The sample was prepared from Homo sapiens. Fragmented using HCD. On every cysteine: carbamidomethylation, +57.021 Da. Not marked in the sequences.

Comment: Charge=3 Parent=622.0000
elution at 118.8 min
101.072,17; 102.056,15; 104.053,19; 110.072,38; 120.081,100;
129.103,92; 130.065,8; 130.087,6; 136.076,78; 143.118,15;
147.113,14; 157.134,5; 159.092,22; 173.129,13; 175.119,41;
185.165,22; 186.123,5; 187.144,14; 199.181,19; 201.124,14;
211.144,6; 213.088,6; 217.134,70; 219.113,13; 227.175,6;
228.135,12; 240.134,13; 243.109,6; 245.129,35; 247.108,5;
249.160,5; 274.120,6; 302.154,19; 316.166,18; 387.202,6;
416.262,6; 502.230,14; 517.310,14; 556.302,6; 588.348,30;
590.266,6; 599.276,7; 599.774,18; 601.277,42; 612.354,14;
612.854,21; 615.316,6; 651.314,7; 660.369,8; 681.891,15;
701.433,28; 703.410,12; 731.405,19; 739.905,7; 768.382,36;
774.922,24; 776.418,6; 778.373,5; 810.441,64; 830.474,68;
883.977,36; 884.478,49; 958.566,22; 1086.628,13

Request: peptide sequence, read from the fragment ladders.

The 3+ precursor ion, m/z 622.0000, has neutral mass 1862.978 Da.

y series (read from the C-terminus; start 19.018, water plus a proton):
y1 175.119: +156.101 = R
y3 416.262: +241.143 = a gap consistent with L/I + Q
y4 517.310: +101.048 = T
y5 588.348: +71.038 = A
y6 701.433: +113.085 = L/I
y7 830.474: +129.041 = E
y8 958.566: +128.092 = K
y9 1086.628: +128.062 = Q
Difference between MH+ and the last y ion: 777.36 = a stretch of undetermined residues

From the N-terminus, the b series, with one proton (1.007) as its origin:
b2 245.129: +244.122 = a gap consistent with F + P, or L/I + M
b3 316.166: +71.037 = A
b4 387.202: +71.036 = A
b5 502.230: +115.028 = D
b6 615.316: +113.086 = L/I
b7 778.373: +163.057 = Y

Sequence with mass gaps: <244.122>AADLYQKELAT<241.143>R. L stands for leucine or isoleucine, which have the same mass.

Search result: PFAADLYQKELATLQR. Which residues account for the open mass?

- PF: calculated 244.121, observed 244.122
- LQ: calculated 241.143, observed 241.143
Calculated mass 1862.989 Da; observed 1862.978 Da.

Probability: 0.90
Peak labels: imm(Q) at 101.072, imm(E) at 102.056, imm(F) at 120.081, imm(Y) at 136.076, y1+ at 175.119, a2+ at 217.134, int. FA at 219.113, b2+ at 245.129, b3+ at 316.166, b4+ at 387.202, y3+ at 416.262, b5+ at 502.230, y4+ at 517.310, y5+ at 588.348, b6+ at 615.316, y11++ at 681.891, y6+ at 701.433, y13++ at 774.922, b7+ at 778.373, y14++ at 810.441, y7+ at 830.474, y15++ at 883.977, y15++ 13C at 884.478, y8+ at 958.566, y9+ at 1086.628